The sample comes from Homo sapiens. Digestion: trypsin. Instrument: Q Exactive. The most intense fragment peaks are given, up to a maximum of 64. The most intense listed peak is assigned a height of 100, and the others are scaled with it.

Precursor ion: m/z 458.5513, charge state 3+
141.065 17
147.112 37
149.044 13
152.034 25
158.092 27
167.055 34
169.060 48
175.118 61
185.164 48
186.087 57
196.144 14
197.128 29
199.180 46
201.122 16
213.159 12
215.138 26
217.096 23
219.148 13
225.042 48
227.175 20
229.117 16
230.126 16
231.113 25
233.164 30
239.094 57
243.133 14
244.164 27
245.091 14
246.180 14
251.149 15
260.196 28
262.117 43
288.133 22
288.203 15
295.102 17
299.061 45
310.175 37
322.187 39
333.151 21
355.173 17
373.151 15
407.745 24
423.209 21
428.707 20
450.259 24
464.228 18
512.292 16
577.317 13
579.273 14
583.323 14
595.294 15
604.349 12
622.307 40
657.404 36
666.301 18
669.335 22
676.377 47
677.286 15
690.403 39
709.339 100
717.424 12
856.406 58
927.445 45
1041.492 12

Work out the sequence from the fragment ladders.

The precursor is at m/z 458.5513, its charge is 3+, and its neutral mass is 1372.632 Da.

Start at 19.018 (water plus a proton) and follow the y series from the C-terminus:
y1 175.118: +156.100 = R
y2 322.187: +147.069 = F
y4 622.307: +300.120 = perhaps H + Y, or N + W (order unknown)
y5 709.339: +87.032 = S
y6 856.406: +147.067 = F
y7 927.445: +71.039 = A
y8 1041.492: +114.047 = N
Whole peptide (MH+) minus the last y ion: 332.15 = a gap (residues unknown)

b ladder, read from the N-terminal end, beginning with a proton (1.007):
b2 186.087: +185.080 = perhaps A + N, or G + Q (order unknown)
b3 333.151: +147.064 = F

So far the sequence reads [gap 185.080]FNAFS[gap 300.120]FR, with masses in place of the unread parts.

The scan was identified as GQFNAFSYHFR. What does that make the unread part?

GQ accounts for the 185.080 gap (calc. 185.080).
YH accounts for the 300.120 gap (calc. 300.122).
Calculated mass 1372.631 Da; observed 1372.632 Da.

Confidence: confident
Explained peaks: y1+ +R (175.118) | y2+ +F (322.187) | y3++ +H (230.126) | y4+ +Y (622.307) | y5+ +S (709.339) | y5++ (355.173) | y6+ +F (856.406) | y6++ (428.707) | y7+ +A (927.445) | y7++ (464.228) | y8+ +N (1041.492) | b2+ +GQ (186.087) | b3+ +F (333.151) | b2-NH3+ (169.060) | a2+ (158.092)